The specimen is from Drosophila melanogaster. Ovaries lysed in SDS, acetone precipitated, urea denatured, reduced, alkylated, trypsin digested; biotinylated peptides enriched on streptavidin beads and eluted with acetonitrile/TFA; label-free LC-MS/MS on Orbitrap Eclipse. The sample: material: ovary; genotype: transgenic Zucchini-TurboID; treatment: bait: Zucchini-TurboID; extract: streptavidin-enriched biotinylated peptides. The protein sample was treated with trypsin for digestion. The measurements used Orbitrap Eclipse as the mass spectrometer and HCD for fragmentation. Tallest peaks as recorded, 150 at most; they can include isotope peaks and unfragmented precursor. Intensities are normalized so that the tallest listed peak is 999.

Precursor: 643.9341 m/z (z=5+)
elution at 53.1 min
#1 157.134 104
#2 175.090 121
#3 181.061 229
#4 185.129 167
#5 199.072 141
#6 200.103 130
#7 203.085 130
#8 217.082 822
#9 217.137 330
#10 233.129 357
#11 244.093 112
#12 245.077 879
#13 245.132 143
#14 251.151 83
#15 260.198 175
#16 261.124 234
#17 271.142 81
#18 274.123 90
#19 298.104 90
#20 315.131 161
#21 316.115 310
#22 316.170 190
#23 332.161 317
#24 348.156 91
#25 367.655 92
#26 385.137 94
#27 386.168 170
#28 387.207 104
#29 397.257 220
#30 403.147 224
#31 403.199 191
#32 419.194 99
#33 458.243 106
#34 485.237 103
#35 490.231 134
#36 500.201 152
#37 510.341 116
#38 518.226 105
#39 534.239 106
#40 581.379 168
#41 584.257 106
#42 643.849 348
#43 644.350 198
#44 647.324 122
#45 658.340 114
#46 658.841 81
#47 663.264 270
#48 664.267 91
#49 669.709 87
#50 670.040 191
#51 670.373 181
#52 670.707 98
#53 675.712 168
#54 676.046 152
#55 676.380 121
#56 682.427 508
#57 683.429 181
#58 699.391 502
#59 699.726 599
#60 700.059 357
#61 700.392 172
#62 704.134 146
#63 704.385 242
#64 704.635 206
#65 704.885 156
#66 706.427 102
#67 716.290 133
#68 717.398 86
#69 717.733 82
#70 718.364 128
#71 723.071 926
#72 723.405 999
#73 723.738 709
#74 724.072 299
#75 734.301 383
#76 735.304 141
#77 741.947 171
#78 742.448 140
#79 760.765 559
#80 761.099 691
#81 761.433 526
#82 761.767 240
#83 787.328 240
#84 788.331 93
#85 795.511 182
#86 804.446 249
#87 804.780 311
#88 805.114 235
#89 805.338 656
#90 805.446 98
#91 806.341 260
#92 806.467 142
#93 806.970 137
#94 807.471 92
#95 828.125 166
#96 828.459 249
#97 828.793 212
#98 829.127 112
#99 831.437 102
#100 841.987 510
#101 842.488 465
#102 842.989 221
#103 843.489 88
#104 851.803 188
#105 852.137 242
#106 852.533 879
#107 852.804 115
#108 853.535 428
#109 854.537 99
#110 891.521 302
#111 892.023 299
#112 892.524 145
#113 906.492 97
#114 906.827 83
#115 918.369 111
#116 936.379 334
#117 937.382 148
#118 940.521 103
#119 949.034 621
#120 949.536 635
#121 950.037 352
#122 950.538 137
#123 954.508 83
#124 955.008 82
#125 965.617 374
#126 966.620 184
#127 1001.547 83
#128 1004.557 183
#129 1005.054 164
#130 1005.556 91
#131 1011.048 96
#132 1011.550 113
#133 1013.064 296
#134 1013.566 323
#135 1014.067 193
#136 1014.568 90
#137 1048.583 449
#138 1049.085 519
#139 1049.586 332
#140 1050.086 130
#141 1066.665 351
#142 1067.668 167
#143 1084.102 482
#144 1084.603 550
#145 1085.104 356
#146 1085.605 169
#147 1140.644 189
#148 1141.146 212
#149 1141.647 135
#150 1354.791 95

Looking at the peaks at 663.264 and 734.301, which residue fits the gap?
The gap comes to 71.037. The residue that fits is alanine (A), residue mass 71.037.

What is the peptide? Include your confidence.
DEASPYAAMLAAQDVAEKC(+57.02)KTLGITALHIK
Confidence in the match: 99%

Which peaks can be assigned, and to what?
LA-CO internal 157.134
AM-CO internal 175.090
LA internal 185.129
AQ internal 200.103
AM internal 203.085
a2 217.082
ML-CO internal 217.137
PY-CO internal 233.129
QD internal 244.093
b2 245.077
ML internal 245.132
LH internal 251.151
y2 260.198
PY internal 261.124
AAQ internal 271.142
AAM internal 274.123
b3-H2O 298.104
AQD internal 315.131
b3 316.115
AML internal 316.170
PYA internal 332.161
SPY internal 348.156
b4-H2O 385.137
AAQD internal 386.168
AAML internal 387.207
y3 397.257
b4 403.147
PYAA internal 403.199
ASPY internal 419.194
b5 500.201
y4 510.341
PYAAM internal 534.239
y5 581.379
PYAAML internal 647.324
b6 663.264
b6 13C 664.267
y18 3+ 675.712
y18 3+ 13C 676.046
y18 3+ 13C2 676.380
y6 682.427
y6 13C 683.429
y19 3+ 699.391
y19 3+ 13C 699.726
y19 3+ 13C2 700.059
y19 3+ 13C3 700.392
b7-H2O 716.290
y20 3+ 723.071
y20 3+ 13C 723.405
y20 3+ 13C2 723.738
y20 3+ 13C3 724.072
b7 734.301
b7 13C 735.304
y13 2+ 741.947
y13 2+ 13C 742.448
y21 3+ 760.765
y21 3+ 13C 761.099
y21 3+ 13C2 761.433
y21 3+ 13C3 761.767
b8-H2O 787.328
b8-H2O 13C 788.331
y7 795.511
y22 3+ 804.446
y22 3+ 13C 804.780
y22 3+ 13C2 805.114
b8 805.338
y22 3+ 13C3 805.446
b8 13C 806.341
y14 2+ 806.467
y14 2+ 13C 806.970
y14 2+ 13C2 807.471
y23 3+ 828.125
y23 3+ 13C 828.459
y23 3+ 13C2 828.793
y23 3+ 13C3 829.127
y15 2+ 841.987
y15 2+ 13C 842.488
y15 2+ 13C2 842.989
y15 2+ 13C3 843.489
y24 3+ 851.803
y24 3+ 13C 852.137
y8 852.533
y8 13C 853.535
y8 13C2 854.537
y16 2+ 891.521
y16 2+ 13C 892.023
y16 2+ 13C2 892.524
b9-H2O 918.369
b9 936.379
b9 13C 937.382
y17-NH3 2+ 940.521
y17 2+ 949.034
y17 2+ 13C 949.536
y17 2+ 13C2 950.037
y17 2+ 13C3 950.538
y9 965.617
y9 13C 966.620
y18-NH3 2+ 1004.557
y18-NH3 2+ 13C 1005.054
y18-NH3 2+ 13C2 1005.556
y18 2+ 1013.064
y18 2+ 13C 1013.566
y18 2+ 13C2 1014.067
y18 2+ 13C3 1014.568
y19 2+ 1048.583
y19 2+ 13C 1049.085
y19 2+ 13C2 1049.586
y19 2+ 13C3 1050.086
y10 1066.665
y10 13C 1067.668
y20 2+ 1084.102
y20 2+ 13C 1084.603
y20 2+ 13C2 1085.104
y20 2+ 13C3 1085.605
y21 2+ 1140.644
y21 2+ 13C 1141.146
y21 2+ 13C2 1141.647
y12 1354.791